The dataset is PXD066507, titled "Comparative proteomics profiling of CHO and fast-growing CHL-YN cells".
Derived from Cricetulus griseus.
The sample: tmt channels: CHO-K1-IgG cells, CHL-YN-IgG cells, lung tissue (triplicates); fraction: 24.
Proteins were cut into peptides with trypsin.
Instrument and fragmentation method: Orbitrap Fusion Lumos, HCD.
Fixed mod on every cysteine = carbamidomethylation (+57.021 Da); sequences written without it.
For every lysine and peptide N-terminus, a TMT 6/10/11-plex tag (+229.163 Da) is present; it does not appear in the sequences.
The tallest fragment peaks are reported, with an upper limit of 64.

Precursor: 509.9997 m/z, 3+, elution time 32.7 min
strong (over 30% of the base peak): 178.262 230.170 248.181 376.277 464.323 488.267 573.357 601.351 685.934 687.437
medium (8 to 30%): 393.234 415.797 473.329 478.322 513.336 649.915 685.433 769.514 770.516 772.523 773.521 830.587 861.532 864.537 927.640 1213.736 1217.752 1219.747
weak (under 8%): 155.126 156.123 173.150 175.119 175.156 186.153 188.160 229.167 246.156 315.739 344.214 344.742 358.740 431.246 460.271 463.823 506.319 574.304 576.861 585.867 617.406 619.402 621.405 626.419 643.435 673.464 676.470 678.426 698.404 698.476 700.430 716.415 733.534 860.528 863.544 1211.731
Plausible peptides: {"GGSGLPPKK": 0.99}
Modified residues: only the fixed ones; Formula: C61[13C]12H125N14[15N]3O17; Calculated mass: 1526.9753 Da; Explained intensity: 42%; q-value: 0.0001; Precursor neutral mass: 1526.977 Da; Stretches of unproven order: none
Explained peaks: 230.170 = intact tag, 344.214 = b2, 376.277 = y1, 415.797 = y3++, 431.246 = b3, 460.271 = a4, 464.323 = y4++, 488.267 = b4, 573.357 = a5, 576.861 = b8++, 601.351 = b5, 621.405 = y8++, 698.404 = b6, 733.534 = y2, 830.587 = y3, 927.640 = y4